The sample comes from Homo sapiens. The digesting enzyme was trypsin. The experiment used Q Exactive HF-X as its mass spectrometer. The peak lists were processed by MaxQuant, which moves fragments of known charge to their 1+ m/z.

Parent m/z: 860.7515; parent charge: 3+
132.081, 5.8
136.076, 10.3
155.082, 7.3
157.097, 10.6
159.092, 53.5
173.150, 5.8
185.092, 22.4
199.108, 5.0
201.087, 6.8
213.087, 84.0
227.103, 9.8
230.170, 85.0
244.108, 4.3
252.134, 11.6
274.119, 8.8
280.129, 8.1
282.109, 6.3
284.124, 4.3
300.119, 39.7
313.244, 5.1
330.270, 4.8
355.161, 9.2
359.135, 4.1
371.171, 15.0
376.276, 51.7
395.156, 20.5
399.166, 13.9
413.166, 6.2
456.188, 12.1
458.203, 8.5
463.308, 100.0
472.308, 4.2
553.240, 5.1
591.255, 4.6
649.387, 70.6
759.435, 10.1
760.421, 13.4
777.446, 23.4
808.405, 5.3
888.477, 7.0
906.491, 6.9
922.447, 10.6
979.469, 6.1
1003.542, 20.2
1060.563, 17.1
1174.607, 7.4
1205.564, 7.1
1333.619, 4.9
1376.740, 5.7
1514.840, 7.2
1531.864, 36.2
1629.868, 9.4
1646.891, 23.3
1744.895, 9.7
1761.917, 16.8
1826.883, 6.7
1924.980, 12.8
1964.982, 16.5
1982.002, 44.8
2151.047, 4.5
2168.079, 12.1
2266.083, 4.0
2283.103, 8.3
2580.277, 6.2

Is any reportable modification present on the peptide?
Yes. Modification list: acetylation on the N-terminus, a TMT 6/10/11-plex tag on K10 and a TMT 6/10/11-plex tag on K18.

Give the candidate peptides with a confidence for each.
1. [Acetyl]-ASPDWGYDDK[TMT6plex]NGPEQWSK[TMT6plex]: 0.99

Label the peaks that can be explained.
376.276 y1
463.308 y2
649.387 y3
777.446 y4
906.491 y5
1003.542 y6
1060.563 y7
1174.607 y8
1531.864 y9
1646.891 y10
1761.917 y11
1924.980 y12
1982.002 y13
2168.079 y14
2283.103 y15
201.087 b2
413.166 b4
759.435 y4-H2O
760.421 y4-NH3
888.477 y5-H2O
1514.840 y9-NH3
1629.868 y10-NH3
1744.895 y11-NH3
1964.982 y13-NH3
2151.047 y14-NH3
2266.083 y15-NH3
280.129 b3-H2O
395.156 b4-H2O
155.082 internal GP
157.097 internal SP-CO
185.092 internal SP
199.108 internal PE-CO
213.087 internal PD
227.103 internal PE
244.108 internal WG
274.119 internal WS
282.109 internal SPD-H2O
284.124 internal GPE
300.119 internal SPD
355.161 internal PEQ
359.135 internal DWG
399.166 internal PDW
456.188 internal PDWG
472.308 internal K[TMT6plex]N
136.076 imm(Y)
159.092 imm(W)
230.170 intact tag

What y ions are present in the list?
y1, y2, y3, y4, y5, y6, y7, y8, y9, y10, y11, y12, y13, y14 and y15.

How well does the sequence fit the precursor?
Expected m/z 860.7518; deviation -0.3 ppm.

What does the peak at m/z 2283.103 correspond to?
m/z 2283.103 is due to y15, that is, the last 15 residues (DWGYDDKNGPEQWSK), charge 1+.

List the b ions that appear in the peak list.
b2 and b4.